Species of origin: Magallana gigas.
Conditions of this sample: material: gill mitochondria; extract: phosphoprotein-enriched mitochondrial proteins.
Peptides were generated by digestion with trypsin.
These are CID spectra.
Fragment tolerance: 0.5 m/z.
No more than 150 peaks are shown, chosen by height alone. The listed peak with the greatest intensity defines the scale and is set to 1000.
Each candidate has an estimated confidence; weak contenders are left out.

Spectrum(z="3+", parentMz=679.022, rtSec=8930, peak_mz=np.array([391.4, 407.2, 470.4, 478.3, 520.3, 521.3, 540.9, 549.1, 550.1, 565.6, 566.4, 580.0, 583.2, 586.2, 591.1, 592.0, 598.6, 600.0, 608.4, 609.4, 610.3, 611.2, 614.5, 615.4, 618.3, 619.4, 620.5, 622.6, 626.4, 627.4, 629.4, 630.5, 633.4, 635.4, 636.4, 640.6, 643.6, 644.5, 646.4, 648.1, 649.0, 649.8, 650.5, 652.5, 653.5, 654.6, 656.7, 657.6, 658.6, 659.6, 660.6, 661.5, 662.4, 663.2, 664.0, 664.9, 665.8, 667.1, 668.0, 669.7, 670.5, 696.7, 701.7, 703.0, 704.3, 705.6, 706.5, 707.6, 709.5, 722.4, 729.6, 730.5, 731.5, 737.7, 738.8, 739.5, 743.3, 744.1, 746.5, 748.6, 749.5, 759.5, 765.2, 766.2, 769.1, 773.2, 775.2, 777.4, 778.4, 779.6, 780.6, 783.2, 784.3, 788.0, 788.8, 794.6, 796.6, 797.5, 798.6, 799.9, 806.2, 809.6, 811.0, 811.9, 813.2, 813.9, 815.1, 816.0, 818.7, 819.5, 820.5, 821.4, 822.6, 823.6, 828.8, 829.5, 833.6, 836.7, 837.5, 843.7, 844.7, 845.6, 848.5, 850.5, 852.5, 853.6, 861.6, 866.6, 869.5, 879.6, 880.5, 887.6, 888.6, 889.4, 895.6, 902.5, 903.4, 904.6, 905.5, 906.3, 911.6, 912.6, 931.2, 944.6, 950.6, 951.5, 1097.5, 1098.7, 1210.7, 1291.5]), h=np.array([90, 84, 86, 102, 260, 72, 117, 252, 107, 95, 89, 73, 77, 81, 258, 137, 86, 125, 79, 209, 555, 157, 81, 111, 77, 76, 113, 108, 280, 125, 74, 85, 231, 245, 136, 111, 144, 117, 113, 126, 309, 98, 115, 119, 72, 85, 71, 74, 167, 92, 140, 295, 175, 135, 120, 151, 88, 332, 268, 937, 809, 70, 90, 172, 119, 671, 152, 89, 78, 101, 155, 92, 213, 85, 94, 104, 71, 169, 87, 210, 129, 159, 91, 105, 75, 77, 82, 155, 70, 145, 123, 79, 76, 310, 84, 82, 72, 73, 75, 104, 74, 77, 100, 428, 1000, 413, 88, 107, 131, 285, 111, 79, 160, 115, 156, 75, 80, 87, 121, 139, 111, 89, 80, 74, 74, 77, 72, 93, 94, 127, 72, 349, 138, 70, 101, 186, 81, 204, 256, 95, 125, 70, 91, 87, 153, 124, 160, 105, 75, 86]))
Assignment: VNLDAIINNYQDLASFPK
Estimated confidence: near certain, 99%
Mods: none | Monoisotopic mass: 2034.0422 Da | Explained intensity: 15% | Neutral mass: 2034.044 Da | Stretches of unproven order: V1-N2, L3-D4, A5-I6, N9-Y10, D12-L13, F16-K18
Ion assignments: 391.4 y3+, 478.3 y4+, 777.4 y7+, 905.5 y8+, 649.0 y11++, 705.6 y12++, 797.5 y14++, 911.6 y16++, 626.4 b6+, 739.5 b7+, 853.6 b8+, 744.1 b13++, 779.6 b14++, 608.4 b6-H2O+, 887.6 b16-H2O++, 627.4 b6+ M+1, 778.4 y7+ M+1, 906.3 y8+ M+1